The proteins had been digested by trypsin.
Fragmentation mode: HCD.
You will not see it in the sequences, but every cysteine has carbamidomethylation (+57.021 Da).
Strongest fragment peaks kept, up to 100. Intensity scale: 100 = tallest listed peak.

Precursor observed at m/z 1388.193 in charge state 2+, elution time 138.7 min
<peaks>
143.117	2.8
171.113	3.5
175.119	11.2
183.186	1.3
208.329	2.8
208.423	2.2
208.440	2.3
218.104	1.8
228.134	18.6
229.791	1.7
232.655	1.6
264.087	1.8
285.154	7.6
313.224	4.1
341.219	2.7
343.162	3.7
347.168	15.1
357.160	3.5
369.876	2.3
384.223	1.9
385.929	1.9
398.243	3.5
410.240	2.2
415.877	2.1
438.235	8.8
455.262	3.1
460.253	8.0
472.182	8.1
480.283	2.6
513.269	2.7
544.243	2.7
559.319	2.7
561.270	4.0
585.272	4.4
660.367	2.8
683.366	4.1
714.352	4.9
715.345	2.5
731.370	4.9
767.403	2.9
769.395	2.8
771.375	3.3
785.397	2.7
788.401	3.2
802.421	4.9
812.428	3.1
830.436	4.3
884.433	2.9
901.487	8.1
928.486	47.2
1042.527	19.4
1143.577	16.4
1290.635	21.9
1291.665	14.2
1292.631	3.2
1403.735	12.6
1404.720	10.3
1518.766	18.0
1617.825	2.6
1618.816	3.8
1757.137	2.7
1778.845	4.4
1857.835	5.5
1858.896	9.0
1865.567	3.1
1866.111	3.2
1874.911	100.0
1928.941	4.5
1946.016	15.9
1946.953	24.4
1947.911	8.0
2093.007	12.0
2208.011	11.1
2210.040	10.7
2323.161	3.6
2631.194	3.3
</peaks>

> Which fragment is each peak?
| m/z | ion |
|---|---|
| 175.119 | y1 +R |
| 347.168 | y3 +GD |
| 460.253 | y4 +I |
| 559.319 | y5 +V |
| 660.367 | y6 +T |
| 928.486 | y9 +PGN |
| 1042.527 | y10 +N |
| 1143.577 | y11 +T |
| 1290.635 | y12 +F |
| 1403.735 | y13 +I |
| 1518.766 | y14 +D |
| 1617.825 | y15 +V |
| 1874.911 | y17 +PC |
| 2093.007 | y19 +FA |
| 171.113 | b2 +AV |
| 228.134 | b3 +G |
| 341.219 | b4 +I |
| 455.262 | b5 +N |
| 683.366 | b7 +LD |
| 830.436 | b8 +F |
| 901.487 | b9 +A |
| 1928.941 | y18-NH3 |
| 438.235 | b5-NH3 |
| 812.428 | b8-H2O |
| 143.117 | a2 |
| 313.224 | a4 |
| 285.154 | internal GIN |
| 343.162 | internal NLD |
| 357.160 | internal PCV |
| 384.223 | internal VGIN |
| 398.243 | internal GINL |
| 585.272 | internal PCVDI |
| 1618.816 | y15 iso1 |

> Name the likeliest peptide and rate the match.
- AVGINLDFAPCVDIFTNPGNTVIGDR, probability 0.99

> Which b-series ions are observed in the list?
b2, b3, b4, b5, b7, b8 and b9.

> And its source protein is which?
beta-N-acetylhexosaminidase (B9G79_17560, A0A1Z3NCQ7, Bdellovibrio bacteriovorus), residues 118 to 143; the same sequence is also encoded elsewhere (other genes: 1).